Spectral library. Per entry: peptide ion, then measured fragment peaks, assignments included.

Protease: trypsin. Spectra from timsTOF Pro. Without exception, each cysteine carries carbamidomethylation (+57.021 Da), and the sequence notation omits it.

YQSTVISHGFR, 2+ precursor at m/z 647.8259
270.137 46
275.099 33 "b2-NH3"
288.148 34
292.128 108 "b2"
302.157 32 "y5++"
361.147 51 "b3-H2O"
379.203 62 "y3"
393.196 34
401.239 32
417.215 34
426.177 34
427.169 33
437.273 34
463.186 68 "b4-NH3"
480.208 35 "b4"
499.234 39 "y4-NH3"
502.257 38 "y9++"
502.768 66
509.213 37
516.259 71 "y4"
517.239 32
518.266 52
526.253 39
528.231 33
533.264 60
539.784 37
550.263 40
557.120 36
557.288 95 "y10-H2O++"
557.783 85 "y10-NH3++"
559.280 48
561.258 88 "b5-H2O"
563.297 38
566.296 48 "y10++"
573.279 32
574.284 41
586.234 39
600.369 54
601.308 39
603.291 571 "y5"
621.800 50
629.321 36
629.821 52
630.810 53
631.305 120
638.792 37
639.357 48
657.317 40
690.383 45
699.355 54 "y6-NH3"
716.374 531 "y6"
726.357 41
801.407 52
815.444 299 "y7"
845.503 33
916.492 314 "y8"
968.488 66
968.515 49
987.531 49
1003.521 1000 "y9"
1005.713 46
1007.601 34
1014.509 49
1115.548 33
Conf.: 0.99